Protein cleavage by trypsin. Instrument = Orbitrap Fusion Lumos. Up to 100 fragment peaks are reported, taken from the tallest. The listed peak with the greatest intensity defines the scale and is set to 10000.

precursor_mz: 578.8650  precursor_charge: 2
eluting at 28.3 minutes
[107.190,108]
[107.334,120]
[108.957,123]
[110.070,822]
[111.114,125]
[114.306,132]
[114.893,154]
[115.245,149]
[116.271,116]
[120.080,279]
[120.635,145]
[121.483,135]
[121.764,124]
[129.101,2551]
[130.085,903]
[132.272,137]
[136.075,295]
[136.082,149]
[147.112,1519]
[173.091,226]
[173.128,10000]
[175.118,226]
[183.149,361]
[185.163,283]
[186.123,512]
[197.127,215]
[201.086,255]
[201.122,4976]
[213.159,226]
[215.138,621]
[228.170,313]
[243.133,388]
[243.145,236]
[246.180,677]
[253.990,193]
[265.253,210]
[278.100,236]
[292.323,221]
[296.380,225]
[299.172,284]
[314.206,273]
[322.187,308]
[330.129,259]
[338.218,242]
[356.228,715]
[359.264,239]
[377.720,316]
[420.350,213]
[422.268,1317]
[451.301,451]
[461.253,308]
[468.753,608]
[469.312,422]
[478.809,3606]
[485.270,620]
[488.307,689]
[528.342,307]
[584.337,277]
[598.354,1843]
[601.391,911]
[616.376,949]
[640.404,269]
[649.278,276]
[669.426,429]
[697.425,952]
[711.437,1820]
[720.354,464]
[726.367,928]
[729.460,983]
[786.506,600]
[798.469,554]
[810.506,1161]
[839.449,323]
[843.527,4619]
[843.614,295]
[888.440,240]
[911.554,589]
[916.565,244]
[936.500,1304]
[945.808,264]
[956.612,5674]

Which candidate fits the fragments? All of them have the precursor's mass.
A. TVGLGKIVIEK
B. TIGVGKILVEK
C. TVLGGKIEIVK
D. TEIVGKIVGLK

TVLGGKIEIVK, labeled C. Number of matched b and y ions: 9 for A, 7 for B, 16 for C and 2 for D.

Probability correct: 99%
Peak assignments: [(147.112, "y1"), (246.180, "y2"), (359.264, "y3"), (488.307, "y4"), (601.391, "y5"), (786.506, "y7"), (843.527, "y8"), (422.268, "y8^2+"), (956.612, "y9"), (478.809, "y9^2+"), (528.342, "y10^2+"), (201.122, "b2"), (314.206, "b3"), (669.426, "b7"), (798.469, "b8"), (911.554, "b9"), (129.101, "y1-H2O"), (130.085, "y1-NH3"), (228.170, "y2-H2O"), (173.128, "a2"), (185.163, "int(VL-CO)"), (186.123, "int(GK)"), (213.159, "int(VL)"), (215.138, "int(IE-CO)"), (243.133, "int(IE)"), (243.145, "int(GGK)"), (356.228, "int(LGGK)")]